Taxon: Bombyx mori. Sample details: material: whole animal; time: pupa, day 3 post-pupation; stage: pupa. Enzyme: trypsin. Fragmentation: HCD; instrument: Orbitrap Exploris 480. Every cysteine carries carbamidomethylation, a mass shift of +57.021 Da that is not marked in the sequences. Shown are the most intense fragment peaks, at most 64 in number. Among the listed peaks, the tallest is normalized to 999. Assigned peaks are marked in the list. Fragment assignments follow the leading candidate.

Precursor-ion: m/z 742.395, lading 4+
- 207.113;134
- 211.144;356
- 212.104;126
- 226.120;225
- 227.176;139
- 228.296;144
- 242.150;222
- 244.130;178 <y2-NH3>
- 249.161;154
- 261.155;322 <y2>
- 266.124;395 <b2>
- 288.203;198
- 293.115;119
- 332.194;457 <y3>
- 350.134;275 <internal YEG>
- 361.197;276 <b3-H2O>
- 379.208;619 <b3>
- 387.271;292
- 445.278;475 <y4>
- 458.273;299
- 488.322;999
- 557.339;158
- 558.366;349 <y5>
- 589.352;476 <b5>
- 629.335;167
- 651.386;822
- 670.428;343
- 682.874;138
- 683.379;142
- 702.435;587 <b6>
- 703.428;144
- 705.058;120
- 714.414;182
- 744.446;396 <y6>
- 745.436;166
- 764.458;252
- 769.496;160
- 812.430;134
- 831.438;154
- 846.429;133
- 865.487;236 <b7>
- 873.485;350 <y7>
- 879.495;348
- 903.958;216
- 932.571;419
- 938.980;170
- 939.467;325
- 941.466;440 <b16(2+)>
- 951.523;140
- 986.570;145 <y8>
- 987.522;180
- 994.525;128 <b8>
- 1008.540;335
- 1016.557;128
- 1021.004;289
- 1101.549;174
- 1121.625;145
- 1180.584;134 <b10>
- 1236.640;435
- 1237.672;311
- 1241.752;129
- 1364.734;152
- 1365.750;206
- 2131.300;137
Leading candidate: HQIPIIYEGELSKEEDVLEWLIANK - firm
Modifications: none; Chemical formula: C136H212N32O42; Explained intensity: 36%; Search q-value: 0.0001; Precursor neutral mass: 2965.551 Da; Residues the ladder does not order: H1-Q2, P4-I5, G9-E10, L11-D16, N24-K25